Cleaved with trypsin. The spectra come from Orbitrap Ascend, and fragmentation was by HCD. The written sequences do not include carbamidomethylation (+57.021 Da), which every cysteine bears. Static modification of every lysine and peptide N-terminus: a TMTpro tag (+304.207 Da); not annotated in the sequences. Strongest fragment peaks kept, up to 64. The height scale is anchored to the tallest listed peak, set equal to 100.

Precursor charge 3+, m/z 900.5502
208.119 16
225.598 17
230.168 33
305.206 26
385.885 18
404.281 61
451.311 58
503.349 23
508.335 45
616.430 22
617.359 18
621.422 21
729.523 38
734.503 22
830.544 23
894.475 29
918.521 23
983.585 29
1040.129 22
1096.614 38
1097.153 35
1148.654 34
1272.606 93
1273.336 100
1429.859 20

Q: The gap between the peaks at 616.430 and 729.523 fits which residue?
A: Subtraction gives 113.093, which matches the residue mass of leucine or isoleucine (L/I) (113.084).

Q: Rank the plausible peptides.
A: VVLLTGETSTDLKLLGK [high, 99%]

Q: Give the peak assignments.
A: 451.311 -> y1+ | 508.335 -> y2+ | 621.422 -> y3+ | 734.503 -> y4+ | 404.281 -> b1+ | 503.349 -> b2+ | 616.430 -> b3+ | 729.523 -> b4+ | 983.585 -> b13++ | 1040.129 -> b14++